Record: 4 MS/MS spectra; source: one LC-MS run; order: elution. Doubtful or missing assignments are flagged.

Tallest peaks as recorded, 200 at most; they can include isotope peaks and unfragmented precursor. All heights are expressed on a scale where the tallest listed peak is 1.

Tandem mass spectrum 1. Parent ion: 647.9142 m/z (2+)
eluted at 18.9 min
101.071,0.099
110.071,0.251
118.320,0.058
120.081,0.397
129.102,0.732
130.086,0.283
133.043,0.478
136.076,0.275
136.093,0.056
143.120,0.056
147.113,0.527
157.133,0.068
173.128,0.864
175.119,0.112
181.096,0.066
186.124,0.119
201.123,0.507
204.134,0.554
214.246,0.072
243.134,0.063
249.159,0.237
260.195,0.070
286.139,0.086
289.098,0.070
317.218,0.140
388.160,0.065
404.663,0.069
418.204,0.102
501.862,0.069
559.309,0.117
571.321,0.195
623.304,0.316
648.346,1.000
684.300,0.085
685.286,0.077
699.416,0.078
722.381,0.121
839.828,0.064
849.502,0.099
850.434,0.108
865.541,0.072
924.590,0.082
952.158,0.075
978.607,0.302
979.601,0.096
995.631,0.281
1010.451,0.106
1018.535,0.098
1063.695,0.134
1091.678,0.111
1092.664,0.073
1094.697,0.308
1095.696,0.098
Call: TVVAARPGLIIGK (0.99)
Mods: none; Explained intensity: 47%; Organism: Helicobacter pylori; Precursor neutral mass: 1293.814 Da; Cleavage: one end was not made by the enzyme; Order taken from the database: T1-V2, A5-I10
Peak assignments: y1-H2O at 129.102 | y1-NH3 at 130.086 | y1 at 147.113 | a2 at 173.128 | y2-H2O at 186.124 | b2 at 201.123 | y2 at 204.134 | y3 at 317.218 | y9 at 924.590 | b10 at 978.607 | y10 at 995.631 | a11 at 1063.695 | b11 at 1091.678 | y11 at 1094.697 | y11 iso1 at 1095.696

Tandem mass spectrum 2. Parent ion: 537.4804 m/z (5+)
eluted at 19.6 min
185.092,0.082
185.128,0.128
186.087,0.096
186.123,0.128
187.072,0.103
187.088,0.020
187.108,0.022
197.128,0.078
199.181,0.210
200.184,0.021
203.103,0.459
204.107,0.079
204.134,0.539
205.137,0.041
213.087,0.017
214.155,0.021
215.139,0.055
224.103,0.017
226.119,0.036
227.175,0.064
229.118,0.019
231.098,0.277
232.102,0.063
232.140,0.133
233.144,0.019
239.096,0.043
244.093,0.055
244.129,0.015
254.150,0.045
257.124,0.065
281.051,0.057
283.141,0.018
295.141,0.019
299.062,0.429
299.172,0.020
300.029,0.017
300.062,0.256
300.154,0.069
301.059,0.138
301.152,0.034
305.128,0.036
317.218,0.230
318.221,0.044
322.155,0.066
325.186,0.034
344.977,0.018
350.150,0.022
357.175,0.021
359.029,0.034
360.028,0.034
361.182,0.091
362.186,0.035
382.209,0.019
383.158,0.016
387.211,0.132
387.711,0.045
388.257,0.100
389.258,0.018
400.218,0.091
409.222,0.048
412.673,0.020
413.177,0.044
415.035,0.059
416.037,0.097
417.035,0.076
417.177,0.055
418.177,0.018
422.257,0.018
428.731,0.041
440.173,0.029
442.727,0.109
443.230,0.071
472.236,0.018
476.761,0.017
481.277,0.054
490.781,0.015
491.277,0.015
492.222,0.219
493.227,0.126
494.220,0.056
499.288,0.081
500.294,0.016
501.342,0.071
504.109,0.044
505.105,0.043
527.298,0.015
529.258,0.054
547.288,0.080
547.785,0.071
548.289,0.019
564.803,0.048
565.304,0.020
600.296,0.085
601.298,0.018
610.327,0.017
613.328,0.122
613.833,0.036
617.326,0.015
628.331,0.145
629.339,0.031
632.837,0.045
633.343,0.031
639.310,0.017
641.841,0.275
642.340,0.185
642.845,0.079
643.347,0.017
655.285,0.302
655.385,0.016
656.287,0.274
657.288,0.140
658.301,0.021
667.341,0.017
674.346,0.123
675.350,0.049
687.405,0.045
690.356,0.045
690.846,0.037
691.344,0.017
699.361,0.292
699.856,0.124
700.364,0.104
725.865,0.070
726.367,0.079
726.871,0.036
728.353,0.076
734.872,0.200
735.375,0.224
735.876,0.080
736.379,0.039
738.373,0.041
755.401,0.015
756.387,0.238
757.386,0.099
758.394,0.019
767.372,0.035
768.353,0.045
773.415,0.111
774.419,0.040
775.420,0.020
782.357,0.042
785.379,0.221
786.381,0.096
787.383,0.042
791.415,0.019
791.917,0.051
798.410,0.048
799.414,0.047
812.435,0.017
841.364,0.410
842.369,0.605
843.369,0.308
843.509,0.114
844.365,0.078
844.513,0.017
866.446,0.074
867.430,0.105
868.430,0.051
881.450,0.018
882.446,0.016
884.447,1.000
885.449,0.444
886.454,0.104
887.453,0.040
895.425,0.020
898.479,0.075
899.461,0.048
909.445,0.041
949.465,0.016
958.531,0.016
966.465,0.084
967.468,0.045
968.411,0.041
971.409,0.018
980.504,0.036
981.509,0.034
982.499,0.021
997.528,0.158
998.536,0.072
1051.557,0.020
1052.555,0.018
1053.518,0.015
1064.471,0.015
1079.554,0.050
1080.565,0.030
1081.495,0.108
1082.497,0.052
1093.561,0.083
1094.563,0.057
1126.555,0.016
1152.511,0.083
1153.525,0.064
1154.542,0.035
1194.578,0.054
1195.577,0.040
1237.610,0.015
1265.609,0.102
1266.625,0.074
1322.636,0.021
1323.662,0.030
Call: unknown
Precursor neutral mass: 2682.366 Da

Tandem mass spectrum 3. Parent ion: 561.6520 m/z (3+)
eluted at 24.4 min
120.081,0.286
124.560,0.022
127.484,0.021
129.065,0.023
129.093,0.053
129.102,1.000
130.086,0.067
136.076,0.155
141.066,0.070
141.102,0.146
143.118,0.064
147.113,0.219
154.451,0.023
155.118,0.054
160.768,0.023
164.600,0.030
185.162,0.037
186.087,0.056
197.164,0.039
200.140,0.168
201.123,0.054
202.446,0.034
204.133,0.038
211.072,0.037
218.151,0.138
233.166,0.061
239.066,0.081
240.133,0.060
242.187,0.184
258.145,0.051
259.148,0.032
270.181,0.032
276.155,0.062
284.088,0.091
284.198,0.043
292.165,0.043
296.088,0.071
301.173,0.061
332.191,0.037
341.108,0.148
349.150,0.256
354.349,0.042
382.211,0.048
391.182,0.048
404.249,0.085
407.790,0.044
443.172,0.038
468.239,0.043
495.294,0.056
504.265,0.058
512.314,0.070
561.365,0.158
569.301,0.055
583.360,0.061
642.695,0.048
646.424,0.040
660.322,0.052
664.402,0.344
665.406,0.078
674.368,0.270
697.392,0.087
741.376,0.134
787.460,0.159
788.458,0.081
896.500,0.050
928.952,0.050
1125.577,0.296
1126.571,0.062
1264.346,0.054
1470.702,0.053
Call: [Carbamidomethyl]-KAAALANAQLGLIDEK (0.55) / another sequence or form (0.45)
Precursor neutral mass: 1681.934 Da
Peak assignments: b2-H2O++ at 120.081 | y1-H2O at 129.102 | y1-NH3 at 130.086 | y1 at 147.113 | b3++ at 164.600 | b2-NH3 at 240.133 | y2-H2O at 258.145 | y2 at 276.155 | internal LGL at 284.198 | b4-NH3 at 382.211 | y3 at 391.182 | b5-NH3 at 495.294 | y4 at 504.265 | b5 at 512.314 | b6 at 583.360 | y6 at 674.368 | b7 at 697.392 | y7 at 787.460 | y7 iso1 at 788.458 | b9 at 896.500

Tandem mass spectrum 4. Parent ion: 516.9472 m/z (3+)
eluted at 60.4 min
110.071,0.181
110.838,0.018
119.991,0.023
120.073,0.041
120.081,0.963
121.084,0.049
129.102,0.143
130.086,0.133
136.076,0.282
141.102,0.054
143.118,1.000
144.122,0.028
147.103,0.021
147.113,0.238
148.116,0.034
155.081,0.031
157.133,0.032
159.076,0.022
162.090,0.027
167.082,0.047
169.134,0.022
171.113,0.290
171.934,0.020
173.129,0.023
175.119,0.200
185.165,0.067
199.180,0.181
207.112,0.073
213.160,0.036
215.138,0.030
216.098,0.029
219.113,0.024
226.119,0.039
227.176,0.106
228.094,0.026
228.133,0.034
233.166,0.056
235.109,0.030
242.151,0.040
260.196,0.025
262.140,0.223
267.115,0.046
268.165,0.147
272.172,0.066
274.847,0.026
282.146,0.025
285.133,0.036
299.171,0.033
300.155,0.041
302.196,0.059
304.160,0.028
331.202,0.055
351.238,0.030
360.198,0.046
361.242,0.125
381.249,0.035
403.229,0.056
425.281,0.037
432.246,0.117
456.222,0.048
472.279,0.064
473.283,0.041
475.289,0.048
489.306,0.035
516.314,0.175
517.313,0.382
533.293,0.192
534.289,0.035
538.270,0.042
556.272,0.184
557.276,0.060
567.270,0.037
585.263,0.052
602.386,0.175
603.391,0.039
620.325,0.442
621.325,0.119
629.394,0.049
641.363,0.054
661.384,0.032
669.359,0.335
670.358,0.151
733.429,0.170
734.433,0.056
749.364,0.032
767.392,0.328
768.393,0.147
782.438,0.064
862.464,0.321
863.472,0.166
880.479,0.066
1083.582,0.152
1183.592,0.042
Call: [Carbamidomethyl]-KSEPGLLFSTGLDK (0.40) / KSE[Carbamidomethyl]PGLLFSTGLDK (0.25) / another sequence or form (0.35)
The fragments leave the site open.
Precursor neutral mass: 1547.820 Da
Peak assignments (first sequence): imm(F) at 120.081 | imm(F) iso1 at 121.084 | y1-H2O at 129.102 | y1-NH3 at 130.086 | internal GL-CO at 143.118 | internal GL-CO iso1 at 144.122 | y1 at 147.113 | y1 iso1 at 148.116 | internal PG at 155.081 | internal TG at 159.076 | internal GL at 171.113 | internal LL-CO at 199.180 | internal FS-CO at 207.112 | internal LL at 227.176 | internal FS at 235.109 | y2 at 262.140 | internal PGL at 268.165 | internal PGLL at 381.249 | y4 at 432.246 | y5 at 533.293 | b5 at 556.272 | b5 iso1 at 557.276 | y6 at 620.325 | y6 iso1 at 621.325 | a6 at 641.363 | b6 at 669.359 | b6 iso1 at 670.358 | y7 at 767.392 | y7 iso1 at 768.393 | b7 at 782.438 | y8-H2O at 862.464 | y8-H2O iso1 at 863.472 | y8 at 880.479

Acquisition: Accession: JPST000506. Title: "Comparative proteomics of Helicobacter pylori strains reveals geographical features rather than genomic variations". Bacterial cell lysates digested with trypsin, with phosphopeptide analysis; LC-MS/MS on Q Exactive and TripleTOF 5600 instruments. Experimental condition: organism: Helicobacter pylori. The enzyme used for digestion was trypsin.